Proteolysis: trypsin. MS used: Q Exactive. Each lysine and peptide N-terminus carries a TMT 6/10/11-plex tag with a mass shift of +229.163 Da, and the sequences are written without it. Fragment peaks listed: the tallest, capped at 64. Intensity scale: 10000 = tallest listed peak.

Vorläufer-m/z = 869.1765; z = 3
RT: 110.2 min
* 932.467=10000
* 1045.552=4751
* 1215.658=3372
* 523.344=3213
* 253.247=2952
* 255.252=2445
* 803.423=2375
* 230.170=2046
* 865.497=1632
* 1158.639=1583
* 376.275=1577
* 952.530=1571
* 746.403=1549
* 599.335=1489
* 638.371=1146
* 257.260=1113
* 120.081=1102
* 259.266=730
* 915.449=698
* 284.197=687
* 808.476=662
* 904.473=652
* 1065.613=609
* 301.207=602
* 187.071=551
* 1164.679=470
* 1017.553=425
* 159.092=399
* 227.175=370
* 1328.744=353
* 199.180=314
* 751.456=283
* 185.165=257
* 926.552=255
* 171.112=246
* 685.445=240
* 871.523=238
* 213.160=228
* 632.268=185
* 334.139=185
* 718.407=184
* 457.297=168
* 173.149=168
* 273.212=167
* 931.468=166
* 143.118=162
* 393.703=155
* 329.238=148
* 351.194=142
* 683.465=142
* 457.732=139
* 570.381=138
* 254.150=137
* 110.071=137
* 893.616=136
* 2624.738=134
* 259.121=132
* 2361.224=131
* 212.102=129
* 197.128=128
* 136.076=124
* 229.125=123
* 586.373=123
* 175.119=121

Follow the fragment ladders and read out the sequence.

Precursor: m/z 869.1765; charge: 3+; neutral mass: 2604.508 Da.

Take water plus a proton (19.018) as the start and read the y series from the C-terminus:
y1 376.275: +357.257 = K(+229.16)
y2 523.344: +147.069 = F
y3 638.371: +115.027 = D
y4 751.456: +113.085 = L/I
y5 808.476: +57.020 = G
y6 865.497: +57.021 = G
y7 952.530: +87.033 = S
y8 1065.613: +113.083 = L/I
y9 1164.679: +99.066 = V
Gap between the last y ion and the whole peptide (MH+): 1440.84 = a gap that this step does not resolve

In the b series, reading runs from the N-terminus and begins at a proton (1.007):
b1 301.207: +300.200 = A with the terminal +229.16
b ion 599.335: +298.128 = a gap that this step does not resolve
b ion 746.403: +147.068 = F
b ion 803.423: +57.020 = G
b ion 932.467: +129.044 = E
b ion 1045.552: +113.085 = L/I
b ion 1158.639: +113.087 = L/I
b ion 1215.658: +57.019 = G
b ion 1328.744: +113.086 = L/I

Joining the ladders at b 1328.744 and y 1164.679: 113.10 = L/I

Combined: A(298.128 Da)FGELLGLLVLSGGLDFK. These steps give only the mass of each gap. Mass does not tell L from I, so L stands for either.

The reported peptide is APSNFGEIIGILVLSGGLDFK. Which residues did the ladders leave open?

298.128 Da is PSN, whose residues add up to 298.128.
Calculated mass 2604.493 Da; observed 2604.508 Da.

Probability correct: 99%
Peak identities: 120.08 imm(F), 143.12 IG-CO internal, 171.11 IG internal, 185.17 LV-CO internal, 187.07 GE internal, 199.18 II-CO internal, 213.16 LV internal, 227.18 II internal, 230.17 tag ion, 273.21 a1, 284.20 IIG internal, 301.21 b1, 334.14 FGE internal, 376.28 y1, 457.30 a3, 523.34 y2, 599.34 b4, 632.27 PSNFGE internal, 638.37 y3, 718.41 a5, 746.40 b5, 751.46 y4, 803.42 b6, 808.48 y5, 865.50 y6, 904.47 a7, 915.45 b7-NH3, 932.47 b7, 952.53 y7, 1017.55 a8, 1045.55 b8, 1065.61 y8, 1158.64 b9, 1164.68 y9, 1215.66 b10, 1328.74 b11